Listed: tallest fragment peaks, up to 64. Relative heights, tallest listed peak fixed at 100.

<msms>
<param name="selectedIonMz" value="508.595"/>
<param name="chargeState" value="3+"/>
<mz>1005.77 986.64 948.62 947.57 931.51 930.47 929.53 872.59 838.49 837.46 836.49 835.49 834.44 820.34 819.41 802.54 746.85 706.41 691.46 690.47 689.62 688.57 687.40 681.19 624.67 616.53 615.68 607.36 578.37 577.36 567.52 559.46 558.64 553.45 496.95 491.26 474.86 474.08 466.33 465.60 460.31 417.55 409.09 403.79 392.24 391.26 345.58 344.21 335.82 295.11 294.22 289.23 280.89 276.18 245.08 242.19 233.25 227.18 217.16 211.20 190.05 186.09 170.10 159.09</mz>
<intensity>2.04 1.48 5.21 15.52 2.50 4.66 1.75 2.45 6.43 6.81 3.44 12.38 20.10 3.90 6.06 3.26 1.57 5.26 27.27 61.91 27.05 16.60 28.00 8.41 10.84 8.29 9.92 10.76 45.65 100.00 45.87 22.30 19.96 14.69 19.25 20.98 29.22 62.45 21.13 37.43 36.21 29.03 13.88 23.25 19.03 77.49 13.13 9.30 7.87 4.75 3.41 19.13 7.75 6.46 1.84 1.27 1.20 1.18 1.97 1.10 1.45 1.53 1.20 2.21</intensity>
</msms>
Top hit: FKEANN[-17.0265]FLWPFK (35%); alternatively FKEAN[-17.0265]NFLWPFK (35%); alternatively something unlisted (30%)
Ions assigned, assuming the first:
y2 +FK: 294.22
y3 +P: 391.26
y4 +W: 577.36
y4(2+): 289.23
y5 +L: 690.47
y6 +F: 837.46
y10(2+): 624.67
b6: 687.40
b6(2+): 344.21
b7 +F: 834.44
b7(2+): 417.55
b8 +L: 947.57
b8(2+): 474.08
b9(2+) +W: 567.52
b11(2+) +PF: 689.62
b8-17: 930.47
imm. W: 159.09
y3+i: 392.24
y4+i: 578.37
y5+i: 691.46
b7+i: 835.49
b8-17+i: 931.51
b8+i: 948.62

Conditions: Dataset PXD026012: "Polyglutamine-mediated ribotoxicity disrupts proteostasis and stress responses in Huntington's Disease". The study covers Homo sapiens and Mus musculus. Recorded for this sample: method: CID, ion trap MS/MS peak list (MaxQuant). Proteins were proteolysed with trypsin. Fragment tolerance: 0.5 m/z.